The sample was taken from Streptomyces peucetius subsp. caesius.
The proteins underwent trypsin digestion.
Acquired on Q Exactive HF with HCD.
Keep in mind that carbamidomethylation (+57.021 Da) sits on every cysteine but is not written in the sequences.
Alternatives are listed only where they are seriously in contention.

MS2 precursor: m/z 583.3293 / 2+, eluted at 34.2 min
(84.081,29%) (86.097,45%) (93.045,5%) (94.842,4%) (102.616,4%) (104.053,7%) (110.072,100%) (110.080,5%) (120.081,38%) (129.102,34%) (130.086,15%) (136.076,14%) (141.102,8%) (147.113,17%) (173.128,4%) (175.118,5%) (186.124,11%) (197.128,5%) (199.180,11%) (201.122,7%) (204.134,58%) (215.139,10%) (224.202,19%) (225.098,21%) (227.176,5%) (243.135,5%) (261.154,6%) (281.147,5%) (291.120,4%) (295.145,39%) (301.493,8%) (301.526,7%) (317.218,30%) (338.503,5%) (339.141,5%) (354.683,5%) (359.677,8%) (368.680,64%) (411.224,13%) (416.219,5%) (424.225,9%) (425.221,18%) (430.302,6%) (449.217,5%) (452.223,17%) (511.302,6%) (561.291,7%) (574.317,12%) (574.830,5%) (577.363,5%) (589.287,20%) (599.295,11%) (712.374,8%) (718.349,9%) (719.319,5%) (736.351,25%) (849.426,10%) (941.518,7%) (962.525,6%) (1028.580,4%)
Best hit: HSNLHFIIGK, probability 99%
PTMs: none | Formula: C54H84N16O13 | Backbone bonds with an ion: 9 of 9 | Protein match: Large ribosomal subunit protein uL1 (rplA, A0ABY6I9X2) | Observed mass: 1164.644 Da | Residues whose order the peaks leave open: none
Ions assigned:
(84.081,29%)(imm(K-NH3)) (86.097,45%)(imm(L/I)) (93.045,5%)(?) (94.842,4%)(?) (102.616,4%)(?) (104.053,7%)(?) (110.072,100%)(imm(H)) (110.080,5%)(?) (120.081,38%)(imm(F)) (129.102,34%)(y1-H2O) (130.086,15%)(y1-NH3) (136.076,14%)(?) (141.102,8%)(?) (147.113,17%)(y1) (173.128,4%)(?) (175.118,5%)(?) (186.124,11%)(y2-H2O) (197.128,5%)(?) (199.180,11%)(int(II-CO)) (201.122,7%)(?) (204.134,58%)(y2) (215.139,10%)(?) (224.202,19%)(?) (225.098,21%)(b2) (227.176,5%)(int(II)) (243.135,5%)(?) (261.154,6%)(?) (281.147,5%)(?) (291.120,4%)(?) (295.145,39%)(b5^2) (301.493,8%)(?) (301.526,7%)(?) (317.218,30%)(y3) (338.503,5%)(?) (339.141,5%)(b3) (354.683,5%)(?) (359.677,8%)(b6-H2O^2) (368.680,64%)(b6^2) (411.224,13%)(?) (416.219,5%)(b7-H2O^2) (424.225,9%)(?) (425.221,18%)(b7^2) (430.302,6%)(y4) (449.217,5%)(?) (452.223,17%)(b4) (511.302,6%)(int(LHFI)) (561.291,7%)(a5) (574.317,12%)(parent-H2O^2) (574.830,5%)(?) (577.363,5%)(?) (589.287,20%)(b5) (599.295,11%)(?) (712.374,8%)(?) (718.349,9%)(?) (719.319,5%)(b6-NH3) (736.351,25%)(b6) (849.426,10%)(?) (941.518,7%)(?) (962.525,6%)(b8) (1028.580,4%)(y9)